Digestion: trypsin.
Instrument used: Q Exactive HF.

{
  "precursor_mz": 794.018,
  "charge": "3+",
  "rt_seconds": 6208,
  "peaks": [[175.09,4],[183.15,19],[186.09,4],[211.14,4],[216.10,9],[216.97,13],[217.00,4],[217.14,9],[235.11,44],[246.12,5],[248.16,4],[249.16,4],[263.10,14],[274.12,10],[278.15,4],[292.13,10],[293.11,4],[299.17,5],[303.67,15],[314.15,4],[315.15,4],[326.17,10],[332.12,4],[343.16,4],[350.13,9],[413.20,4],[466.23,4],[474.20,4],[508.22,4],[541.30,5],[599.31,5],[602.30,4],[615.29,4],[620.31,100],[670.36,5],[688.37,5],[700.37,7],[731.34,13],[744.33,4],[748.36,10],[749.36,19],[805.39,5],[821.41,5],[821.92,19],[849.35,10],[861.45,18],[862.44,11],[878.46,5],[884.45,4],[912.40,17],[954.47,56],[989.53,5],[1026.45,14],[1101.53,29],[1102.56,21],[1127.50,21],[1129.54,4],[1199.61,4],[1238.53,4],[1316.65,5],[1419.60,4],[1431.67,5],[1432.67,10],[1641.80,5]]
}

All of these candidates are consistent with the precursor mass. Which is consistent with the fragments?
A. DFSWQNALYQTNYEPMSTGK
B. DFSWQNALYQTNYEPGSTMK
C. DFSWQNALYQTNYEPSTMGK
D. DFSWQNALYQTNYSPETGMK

DFSWQNALYQTNYEPGSTMK, option B. Looking at matched b and y ions, we get 8 for A, 10 for B, 8 for C and 8 for D.

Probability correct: 90%
Fragment assignments: y6 = 620.31, a2 = 235.11, y10 = 1127.50, y7 = 749.36, y8 = 912.40, b2 = 263.10, y9 = 1026.45, y7-H2O = 731.34, internal YQ = 292.13, internal SW = 274.12, b7 = 849.35, internal TN = 216.10, b3 = 350.13, internal SW-CO = 246.12, internal NAL = 299.17, internal NA = 186.09, y11-NH3 = 1238.53, internal WQ = 315.15, internal QNA = 314.15, internal PGSTM = 474.20, b3-H2O = 332.12, y6-H2O = 602.30, y2 = 278.15, internal PGST = 343.16, y4 = 466.23, internal YE = 293.11